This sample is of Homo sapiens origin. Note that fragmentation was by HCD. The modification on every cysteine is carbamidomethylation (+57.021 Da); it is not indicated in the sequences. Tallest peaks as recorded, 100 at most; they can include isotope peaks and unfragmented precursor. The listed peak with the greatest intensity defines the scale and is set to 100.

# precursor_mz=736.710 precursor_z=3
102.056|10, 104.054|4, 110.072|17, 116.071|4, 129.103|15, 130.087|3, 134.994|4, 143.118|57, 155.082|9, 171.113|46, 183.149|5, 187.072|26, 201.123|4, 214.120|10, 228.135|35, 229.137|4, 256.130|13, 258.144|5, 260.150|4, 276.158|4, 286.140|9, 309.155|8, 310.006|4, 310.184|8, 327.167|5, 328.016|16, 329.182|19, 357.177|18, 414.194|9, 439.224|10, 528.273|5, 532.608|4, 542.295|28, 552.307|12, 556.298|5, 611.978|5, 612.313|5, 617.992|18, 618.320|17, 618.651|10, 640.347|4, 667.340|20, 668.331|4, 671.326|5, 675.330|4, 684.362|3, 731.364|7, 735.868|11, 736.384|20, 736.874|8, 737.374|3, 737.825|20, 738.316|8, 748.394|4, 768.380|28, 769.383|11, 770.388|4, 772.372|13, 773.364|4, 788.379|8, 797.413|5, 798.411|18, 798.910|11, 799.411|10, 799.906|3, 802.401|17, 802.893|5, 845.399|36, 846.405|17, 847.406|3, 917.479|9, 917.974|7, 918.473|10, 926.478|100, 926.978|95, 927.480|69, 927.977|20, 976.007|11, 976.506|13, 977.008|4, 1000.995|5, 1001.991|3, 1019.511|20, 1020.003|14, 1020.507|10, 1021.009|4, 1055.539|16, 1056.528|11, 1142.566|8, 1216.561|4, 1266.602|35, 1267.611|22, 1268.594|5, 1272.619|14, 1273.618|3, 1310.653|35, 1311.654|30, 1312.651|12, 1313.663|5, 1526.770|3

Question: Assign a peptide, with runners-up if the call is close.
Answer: AVGEPGTASKPASPIGGPTQEEK
Match confidence: high, 99%

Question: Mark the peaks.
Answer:
102.056	immonium E
129.103	y1-H2O
130.087	y1-NH3
143.118	a2
155.082	int. PG
171.113	b2
187.072	int. GE
228.135	b3
229.137	b3+i
256.130	int. PGT
258.144	y2-H2O
276.158	y2
286.140	int. VGE
309.155	int. PTQ-H2O
327.167	int. PTQ
329.182	a4
357.177	b4
414.194	y8-H2O^2
528.273	y10^2
542.295	int. PGTASK
731.364	y6
788.379	y7
845.399	y8
846.405	y8+i
847.406	y8+2i
917.479	y19-H2O^2
917.974	y19-H2O^2+i
918.473	y19-H2O^2+2i
926.478	y19^2
926.978	y19^2+i
927.480	y19^2+2i
927.977	y19^2+3i
1019.511	y21^2
1055.539	y10
1142.566	y11
1310.653	y13
1311.654	y13+i
1312.651	y13+2i
1313.663	y13+3i

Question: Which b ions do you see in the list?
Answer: b2, b3 and b4.

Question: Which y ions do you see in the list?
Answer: y2, y6, y7, y8, y10, y11, y13, y19 and y21.

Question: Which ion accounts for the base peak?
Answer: That's y19^2 at m/z 926.478, in other words the last 19 residues (PGTASKPASPIGGPTQEEK), charge 2+.